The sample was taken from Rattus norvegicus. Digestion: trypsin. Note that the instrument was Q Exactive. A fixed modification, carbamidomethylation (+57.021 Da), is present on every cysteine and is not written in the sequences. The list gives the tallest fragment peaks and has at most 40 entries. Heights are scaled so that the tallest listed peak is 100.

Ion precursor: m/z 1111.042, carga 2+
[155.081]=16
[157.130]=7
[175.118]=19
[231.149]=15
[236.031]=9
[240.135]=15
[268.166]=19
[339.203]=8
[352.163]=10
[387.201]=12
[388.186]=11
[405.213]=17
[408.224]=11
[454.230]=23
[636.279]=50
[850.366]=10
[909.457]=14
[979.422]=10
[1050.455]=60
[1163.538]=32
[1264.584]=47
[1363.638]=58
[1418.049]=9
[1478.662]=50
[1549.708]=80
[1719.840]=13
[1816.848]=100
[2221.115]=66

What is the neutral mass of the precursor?
M = (m/z − 1.00728) × 2 = 2220.069 Da.

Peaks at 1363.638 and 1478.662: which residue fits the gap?
A residue mass of 115.027, that of aspartate (D), matches the observed gap of 115.024.

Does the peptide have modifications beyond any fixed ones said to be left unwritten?
The answer is no.

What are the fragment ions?
175.118 → y1 +R
636.279 → y5
850.366 → y7 +VD
979.422 → y8 +E
1050.455 → y9 +A
1163.538 → y10 +I
1264.584 → y11 +T
1363.638 → y12 +V
1478.662 → y13 +D
1549.708 → y14 +A
1719.840 → y16 +GL
1816.848 → y17 +P
405.213 → b3 +KEF
240.135 → b2-H2O
387.201 → b3-H2O
388.186 → b3-NH3
155.081 → internal PG
268.166 → internal PGL
339.203 → internal PGLA
454.230 → internal PGLAD

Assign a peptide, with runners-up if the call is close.
KEFPGLADVTIAEVDCTAER (99%)